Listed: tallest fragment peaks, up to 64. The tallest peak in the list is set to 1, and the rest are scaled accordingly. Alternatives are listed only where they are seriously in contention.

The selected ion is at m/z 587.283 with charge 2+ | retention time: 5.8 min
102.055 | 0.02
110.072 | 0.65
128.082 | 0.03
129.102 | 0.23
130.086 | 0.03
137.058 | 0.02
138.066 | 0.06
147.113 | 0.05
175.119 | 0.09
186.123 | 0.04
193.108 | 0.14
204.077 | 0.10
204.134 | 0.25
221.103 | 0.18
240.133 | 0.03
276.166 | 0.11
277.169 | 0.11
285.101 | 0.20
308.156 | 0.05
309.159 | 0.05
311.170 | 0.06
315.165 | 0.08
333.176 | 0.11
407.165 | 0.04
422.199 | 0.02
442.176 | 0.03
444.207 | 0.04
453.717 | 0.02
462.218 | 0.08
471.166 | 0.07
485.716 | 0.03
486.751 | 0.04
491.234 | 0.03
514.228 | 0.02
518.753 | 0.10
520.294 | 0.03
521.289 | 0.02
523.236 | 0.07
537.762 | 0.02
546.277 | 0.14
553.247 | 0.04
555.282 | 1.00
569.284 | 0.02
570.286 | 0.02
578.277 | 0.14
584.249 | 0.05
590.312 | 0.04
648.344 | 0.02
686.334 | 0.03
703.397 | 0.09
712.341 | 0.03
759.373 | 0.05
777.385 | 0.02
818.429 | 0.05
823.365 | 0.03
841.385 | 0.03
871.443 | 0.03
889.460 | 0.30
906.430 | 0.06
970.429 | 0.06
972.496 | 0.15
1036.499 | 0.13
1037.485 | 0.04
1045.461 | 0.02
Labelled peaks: y1 +K = 147.113, y2 +G = 204.134, y3 +E = 333.176, y4 +E = 462.218, y5 +K = 590.312, y6 +L = 703.397, y7 +D = 818.429, y8 +A = 889.460, y9 +M(ox) = 1036.499, y9++ = 518.753, b2 +HM(ox) = 285.101, b4 +AD = 471.166, b5 +L = 584.249, b6 +K = 712.341, b7 +E = 841.385, b8 +E = 970.429, b8++ = 485.716, b9++ +G = 514.228, y1-H2O = 129.102, y1-NH3 = 130.086, y2-H2O = 186.123, y3-H2O = 315.165, y4-H2O = 444.207, y8-H2O = 871.443, y9-CH4SO = 972.496, y9-CH4SO++ = 486.751, b2-CH4SO = 221.103, b4-CH4SO = 407.165, b6-CH4SO = 648.344, b7-CH4SO = 777.385, b8-CH4SO = 906.430, precursor-CH4SO++ = 555.282, precursor-H2O++ = 578.277, E immonium = 102.055, H immonium = 110.072
Best match: HM(ox)ADLKEEGK
Chance of being right: 99%
Intensity explained: 75% | Bonds covered: 9 of 9 | Source protein: NADP-dependent oxidoreductase domain-containing protein (AXG93_829s1090, A0A176W212) | Taxon: Marchantia polymorpha

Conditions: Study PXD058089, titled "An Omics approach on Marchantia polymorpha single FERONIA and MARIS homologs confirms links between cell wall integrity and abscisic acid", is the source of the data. The sample was sourced from Marchantia polymorpha. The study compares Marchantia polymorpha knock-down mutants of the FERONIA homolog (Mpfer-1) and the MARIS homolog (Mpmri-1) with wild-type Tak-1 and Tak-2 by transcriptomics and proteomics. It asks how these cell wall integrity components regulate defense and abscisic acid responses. Sample details: run type: fraction series; material: thallus with rhizoids; pooled conditions: Tak-1, Tak-2, Mpfer-1, Mpmri-1; extract: strong cation exchange fractionation; fraction: SCX fraction 8. The sample was digested using trypsin. MS instrument: Q Exactive Plus | fragmentation: HCD.